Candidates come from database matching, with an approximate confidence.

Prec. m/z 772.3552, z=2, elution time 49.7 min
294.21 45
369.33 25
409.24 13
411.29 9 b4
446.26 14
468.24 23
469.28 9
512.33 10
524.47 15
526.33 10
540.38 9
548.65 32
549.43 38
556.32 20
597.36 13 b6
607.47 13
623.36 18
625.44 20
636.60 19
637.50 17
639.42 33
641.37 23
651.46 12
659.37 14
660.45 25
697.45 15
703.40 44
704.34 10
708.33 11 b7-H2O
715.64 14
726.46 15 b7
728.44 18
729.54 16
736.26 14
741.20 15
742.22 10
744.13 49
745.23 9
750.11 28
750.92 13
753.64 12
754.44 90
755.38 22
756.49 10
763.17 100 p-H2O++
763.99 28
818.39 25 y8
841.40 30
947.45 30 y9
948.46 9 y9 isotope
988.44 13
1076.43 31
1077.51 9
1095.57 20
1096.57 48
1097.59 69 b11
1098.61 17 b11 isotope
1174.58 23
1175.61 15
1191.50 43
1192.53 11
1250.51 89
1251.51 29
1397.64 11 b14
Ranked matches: {"[+42.0106]-APEAADEGDAQKGDK": "60%"}
Measured neutral mass: 1542.696 Da

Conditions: Sample details: run type: standard; material: synthetic tryptic peptide pool. Peptides were fragmented with CID and the spectra were recorded on Orbitrap Fusion ETD. Fragment m/z values are accurate only to about 0.5. Origin: chemical peptide synthesis.